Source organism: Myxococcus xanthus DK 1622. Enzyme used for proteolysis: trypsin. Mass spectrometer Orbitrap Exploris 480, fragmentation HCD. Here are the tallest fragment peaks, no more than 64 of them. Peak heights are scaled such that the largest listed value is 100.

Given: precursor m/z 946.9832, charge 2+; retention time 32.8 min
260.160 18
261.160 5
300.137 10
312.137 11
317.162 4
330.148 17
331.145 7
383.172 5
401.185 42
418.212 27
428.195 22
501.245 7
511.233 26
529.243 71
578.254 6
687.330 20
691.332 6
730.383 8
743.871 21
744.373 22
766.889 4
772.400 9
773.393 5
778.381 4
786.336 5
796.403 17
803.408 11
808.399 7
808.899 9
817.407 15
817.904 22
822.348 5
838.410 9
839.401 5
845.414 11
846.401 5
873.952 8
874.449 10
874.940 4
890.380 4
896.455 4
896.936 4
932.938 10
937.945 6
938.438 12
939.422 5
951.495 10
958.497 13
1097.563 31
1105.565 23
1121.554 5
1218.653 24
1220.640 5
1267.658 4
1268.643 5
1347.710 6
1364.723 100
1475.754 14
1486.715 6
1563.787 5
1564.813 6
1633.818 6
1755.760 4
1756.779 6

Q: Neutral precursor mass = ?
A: 1891.952 Da, the result of (m/z minus 1.00728) times 2.

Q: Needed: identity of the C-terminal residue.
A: Glutamine, symbol Q.

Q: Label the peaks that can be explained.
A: 260.160 is y2 +IQ, 772.400 is y6, 1097.563 is y9 +PVE, 1267.658 is y11 +GL, 1364.723 is y12 +P, 896.455 is y16^2+, 330.148 is b3 +TPM, 401.185 is b4 +A, 529.243 is b5 +Q, 796.403 is b8 +PGL, 1121.554 is b11 +PVE, 687.330 is b13^2+ +HD, 1486.715 is b14 +L, 743.871 is b14^2+, 1633.818 is b15 +F, 817.407 is b15^2+, 873.952 is b16^2+ +I, 1347.710 is y12-17, 1475.754 is y13-17, 312.137 is b3-18, 383.172 is b4-18, 511.233 is b5-18, 778.381 is b8-18, 808.399 is b15-18^2+, 808.899 is b15-17^2+, 261.160 is internal-LF, 300.137 is internal-PMA, 331.145 is internal-MAQ, 428.195 is internal-PMAQ, 578.254 is internal-PVEHD, 744.373 is b14^2+ M+1, 817.904 is b15^2+ M+1, 874.449 is b16^2+ M+1

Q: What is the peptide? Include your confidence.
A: TPMAQPGLPVEHDLFIQ
Confidence in the match: 0.99

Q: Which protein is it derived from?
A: Myo-inositol-1-phosphate synthase (MXAN_0452, Q1DF51), residues 395 to 411.

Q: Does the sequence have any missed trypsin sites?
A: Count: 0.

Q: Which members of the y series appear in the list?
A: y2, y6, y9, y11, y12 and y16.